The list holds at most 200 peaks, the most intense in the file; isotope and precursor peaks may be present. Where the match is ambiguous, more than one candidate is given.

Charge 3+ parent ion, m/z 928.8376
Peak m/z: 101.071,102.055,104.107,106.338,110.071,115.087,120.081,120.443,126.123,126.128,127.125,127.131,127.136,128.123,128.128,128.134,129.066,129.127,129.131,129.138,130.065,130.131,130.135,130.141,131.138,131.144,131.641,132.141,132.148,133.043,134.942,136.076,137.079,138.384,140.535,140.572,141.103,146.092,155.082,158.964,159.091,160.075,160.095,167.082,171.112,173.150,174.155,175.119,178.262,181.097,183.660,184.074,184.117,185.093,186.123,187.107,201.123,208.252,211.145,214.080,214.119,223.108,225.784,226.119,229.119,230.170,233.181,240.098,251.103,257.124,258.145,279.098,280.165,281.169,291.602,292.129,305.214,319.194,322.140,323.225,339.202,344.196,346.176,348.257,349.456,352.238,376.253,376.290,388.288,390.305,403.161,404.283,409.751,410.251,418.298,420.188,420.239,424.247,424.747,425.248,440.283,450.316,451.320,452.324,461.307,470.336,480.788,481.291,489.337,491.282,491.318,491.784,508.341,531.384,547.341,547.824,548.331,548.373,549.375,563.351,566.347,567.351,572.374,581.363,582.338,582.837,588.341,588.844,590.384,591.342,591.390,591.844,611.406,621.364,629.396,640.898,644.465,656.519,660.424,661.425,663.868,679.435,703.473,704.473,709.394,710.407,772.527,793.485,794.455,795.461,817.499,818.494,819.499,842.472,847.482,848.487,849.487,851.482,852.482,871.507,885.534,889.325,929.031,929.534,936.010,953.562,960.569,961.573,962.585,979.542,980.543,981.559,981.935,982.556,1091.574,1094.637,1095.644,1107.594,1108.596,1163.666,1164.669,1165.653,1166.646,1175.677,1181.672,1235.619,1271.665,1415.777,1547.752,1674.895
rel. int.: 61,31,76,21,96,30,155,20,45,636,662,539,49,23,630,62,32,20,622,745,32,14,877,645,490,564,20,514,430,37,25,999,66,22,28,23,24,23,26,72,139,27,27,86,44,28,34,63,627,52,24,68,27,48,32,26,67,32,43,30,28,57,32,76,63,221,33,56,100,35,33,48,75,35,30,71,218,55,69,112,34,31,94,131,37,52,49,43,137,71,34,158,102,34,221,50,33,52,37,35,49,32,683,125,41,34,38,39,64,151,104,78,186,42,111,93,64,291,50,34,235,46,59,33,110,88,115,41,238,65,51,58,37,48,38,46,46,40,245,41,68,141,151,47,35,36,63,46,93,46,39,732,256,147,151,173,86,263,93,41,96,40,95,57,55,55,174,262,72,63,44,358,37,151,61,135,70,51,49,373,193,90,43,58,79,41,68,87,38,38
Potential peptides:
  [TMTpro]-VSVLDYLSYAVYQQGDLDK[TMTpro] | high, 99%
Mods: a TMTpro tag on the N-terminus and a TMTpro tag on K19 | Elemental formula: C115[13C]14H200N24[15N]4O39 | Theoretical neutral mass: 2783.4879 Da | Mass error: +1.1 ppm | Intensity explained: 61% | Cleavages seen: 16 of 18 | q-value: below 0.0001 | From protein: Prolyl 4-hydroxylase subunit alpha-1 (P4ha1, Q60715) | Precursor neutral mass: 2783.491 Da | Order not fixed by the main ion series: Y9-A10, V11-Y12
What each peak is: 101.071 (immonium Q), 126.123 (tag reporter), 126.128 (tag reporter), 127.125 (tag reporter), 127.131 (tag reporter), 127.136 (tag reporter), 128.123 (tag reporter), 128.128 (tag reporter), 128.134 (tag reporter), 129.127 (tag reporter), 129.131 (tag reporter), 129.138 (tag reporter), 130.131 (tag reporter), 130.135 (tag reporter), 130.141 (tag reporter), 131.138 (tag reporter), 131.144 (tag reporter), 132.141 (tag reporter), 132.148 (tag reporter), 136.076 (immonium Y), 137.079 (immonium Y isotope), 305.214 (intact tag), 322.140 (internal SYA), 376.290 (a1+), 404.283 (b1+), 420.188 (internal YQQ), 451.320 (y1+), 452.324 (y1+ isotope), 491.318 (b2+), 566.347 (y2+), 567.351 (y2+ isotope), 572.374 (b3-H2O+), 590.384 (b3+), 591.390 (b3+ isotope), 661.425 (y3-H2O+), 679.435 (y3+), 703.473 (b4+), 704.473 (b4+ isotope), 794.455 (y4+), 795.461 (y4+ isotope), 818.494 (b5+), 819.499 (b5+ isotope), 851.482 (y5+), 852.482 (y5+ isotope), 953.562 (a6+), 979.542 (y6+), 980.543 (y6+ isotope), 981.559 (b6+), 982.556 (b6+ isotope), 1094.637 (b7+), 1095.644 (b7+ isotope), 1107.594 (y7+), 1108.596 (y7+ isotope), 1163.666 (b8-H2O+), 1164.669 (b8-H2O+ isotope), 1181.672 (b8+), 1415.777 (b10+)

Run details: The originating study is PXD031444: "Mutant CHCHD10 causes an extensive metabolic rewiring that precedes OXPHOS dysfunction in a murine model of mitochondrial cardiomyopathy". The sample analysed here came from Mus musculus. Experimental condition: material: heart. Protease used: trypsin. Instrument: Orbitrap Fusion Lumos, HCD.